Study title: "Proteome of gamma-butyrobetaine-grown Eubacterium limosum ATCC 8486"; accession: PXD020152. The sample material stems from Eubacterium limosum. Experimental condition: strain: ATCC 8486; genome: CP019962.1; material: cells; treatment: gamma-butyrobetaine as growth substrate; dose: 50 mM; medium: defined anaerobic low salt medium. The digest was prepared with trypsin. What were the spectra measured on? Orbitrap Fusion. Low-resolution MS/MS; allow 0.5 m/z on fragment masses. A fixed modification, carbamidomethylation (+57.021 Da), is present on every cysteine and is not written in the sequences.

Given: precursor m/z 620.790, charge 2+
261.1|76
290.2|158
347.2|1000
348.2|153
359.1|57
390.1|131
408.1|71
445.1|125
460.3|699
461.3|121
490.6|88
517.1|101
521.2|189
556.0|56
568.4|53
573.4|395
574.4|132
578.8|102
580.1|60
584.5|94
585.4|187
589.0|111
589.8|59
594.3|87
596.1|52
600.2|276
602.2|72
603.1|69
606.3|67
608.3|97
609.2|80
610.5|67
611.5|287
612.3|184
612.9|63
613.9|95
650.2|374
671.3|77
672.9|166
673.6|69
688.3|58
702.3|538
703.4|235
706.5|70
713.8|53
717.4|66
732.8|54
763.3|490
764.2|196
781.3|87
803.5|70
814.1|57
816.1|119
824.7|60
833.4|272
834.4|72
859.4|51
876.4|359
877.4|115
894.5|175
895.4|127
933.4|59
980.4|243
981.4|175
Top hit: EMFMEILGDR - 99%
Mods: none; Chemical formula: C53H85N13O17S2; Calculated mass: 1239.5628 Da; Cleavages seen: 7 of 9; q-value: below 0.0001; Precursor neutral mass: 1239.565 Da; Order not shown by the fragments: E1-M2, D9-R10
Ion assignments: b2+ 261.1 | y2+ 290.2 | y3+ 347.2 | b3-H2O+ 390.1 | b3+ 408.1 | y4+ 460.3 | y4+ isotope 461.3 | b4-H2O+ 521.2 | y5+ 573.4 | y5+ isotope 574.4 | b5-H2O+ 650.2 | y6+ 702.3 | y6+ isotope 703.4 | b6-H2O+ 763.3 | b6-H2O+ isotope 764.2 | b6+ 781.3 | y7+ 833.4 | y7+ isotope 834.4 | b7-H2O+ 876.4 | b7-H2O+ isotope 877.4 | b7+ 894.5 | b7+ isotope 895.4 | b8-H2O+ 933.4 | y8+ 980.4 | y8+ isotope 981.4